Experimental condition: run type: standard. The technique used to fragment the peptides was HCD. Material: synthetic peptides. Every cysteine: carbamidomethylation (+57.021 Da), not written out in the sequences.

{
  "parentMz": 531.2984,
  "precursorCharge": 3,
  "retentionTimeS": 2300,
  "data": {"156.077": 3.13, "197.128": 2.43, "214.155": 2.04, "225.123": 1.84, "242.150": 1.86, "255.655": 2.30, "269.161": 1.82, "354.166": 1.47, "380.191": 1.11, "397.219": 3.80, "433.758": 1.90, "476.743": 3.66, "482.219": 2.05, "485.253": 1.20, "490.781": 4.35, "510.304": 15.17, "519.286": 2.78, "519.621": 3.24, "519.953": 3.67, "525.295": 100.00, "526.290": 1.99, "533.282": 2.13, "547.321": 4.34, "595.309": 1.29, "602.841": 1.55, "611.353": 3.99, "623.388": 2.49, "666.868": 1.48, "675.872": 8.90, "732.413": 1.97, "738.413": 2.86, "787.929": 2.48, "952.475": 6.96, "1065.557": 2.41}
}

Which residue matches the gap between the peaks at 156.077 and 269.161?
The spacing of 113.084 matches leucine or isoleucine (L/I), whose residue mass is 113.084.

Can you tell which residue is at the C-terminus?
The residue is histidine (H).

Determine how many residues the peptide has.
Number of residues: 13.

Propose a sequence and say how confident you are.
  QLEQLNKDIIQLH (confidence 99%)

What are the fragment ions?
525.295 is precursor-H2O^3+; 510.304 is y4; 675.872 is y11^2+; 952.475 is b8-NH3; 490.781 is y8^2+; 547.321 is y9^2+; 611.353 is y10^2+; 397.219 is y3; 476.743 is b8-NH3^2+; 156.077 is y1; 738.413 is y6; 623.388 is y5; 1065.557 is b9-NH3; 255.655 is y4^2+; 533.282 is b9-NH3^2+; 482.219 is b4-NH3; 214.155 is a2; 732.413 is y12^2+; 433.758 is y7^2+; 242.150 is b2; 225.123 is b2-NH3; 269.161 is y2; 602.841 is y10-NH3^2+; 666.868 is y11-H2O^2+; 354.166 is b3-NH3; 595.309 is b5-NH3; 485.253 is b8^2+; 380.191 is y3-NH3